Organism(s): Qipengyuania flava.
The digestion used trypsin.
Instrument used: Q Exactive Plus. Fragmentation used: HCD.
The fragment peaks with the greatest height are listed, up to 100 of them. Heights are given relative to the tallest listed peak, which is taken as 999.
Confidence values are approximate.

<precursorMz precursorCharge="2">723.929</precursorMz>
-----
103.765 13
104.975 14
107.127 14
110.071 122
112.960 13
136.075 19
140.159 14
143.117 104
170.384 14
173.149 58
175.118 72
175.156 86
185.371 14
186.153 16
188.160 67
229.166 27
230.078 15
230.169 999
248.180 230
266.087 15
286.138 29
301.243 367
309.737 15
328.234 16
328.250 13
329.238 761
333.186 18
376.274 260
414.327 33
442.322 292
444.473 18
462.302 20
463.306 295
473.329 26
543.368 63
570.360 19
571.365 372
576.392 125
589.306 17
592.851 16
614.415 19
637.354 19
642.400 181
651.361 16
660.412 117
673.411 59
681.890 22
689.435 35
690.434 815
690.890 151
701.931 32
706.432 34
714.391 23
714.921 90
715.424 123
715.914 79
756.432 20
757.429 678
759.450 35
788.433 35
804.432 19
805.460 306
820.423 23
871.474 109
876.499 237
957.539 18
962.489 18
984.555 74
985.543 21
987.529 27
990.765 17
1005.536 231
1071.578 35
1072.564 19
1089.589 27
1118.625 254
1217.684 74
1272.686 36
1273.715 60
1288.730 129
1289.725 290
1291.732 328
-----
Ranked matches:
- [TMT6plex]-VIEAN[Deamidated]NISK[TMT6plex] [99%]
Modifications: a TMT 6/10/11-plex tag on the N-terminus, deamidation on N5 and a TMT 6/10/11-plex tag on K9 | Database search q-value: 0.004 | Source protein: Energy-dependent translational throttle protein EttA (chvD, A0A222EZG8) | Taxon: Qipengyuania flava
Labelled peaks: 376.274 y(1)+; 463.306 y(2)+; 576.392 y(3)+; 690.434 y(4)+; 805.460 y(5)+; 876.499 y(6)+; 1005.536 y(7)+; 1118.625 y(8)+; 329.238 b(1)+; 442.322 b(2)+; 571.365 b(3)+; 642.400 b(4)+; 757.429 b(5)+; 871.474 b(6)+; 984.555 b(7)+; 1071.578 b(8)+; 673.411 y(4)-NH3+; 788.433 y(5)-NH3+; 987.529 y(7)-H2O+; 301.243 a(1)+; 414.327 a(2)+; 543.368 a(3)+; 714.921 parent-H2O++; 715.424 parent-NH3++; 230.078 int(N[Deamidated]N); 230.169 tag ion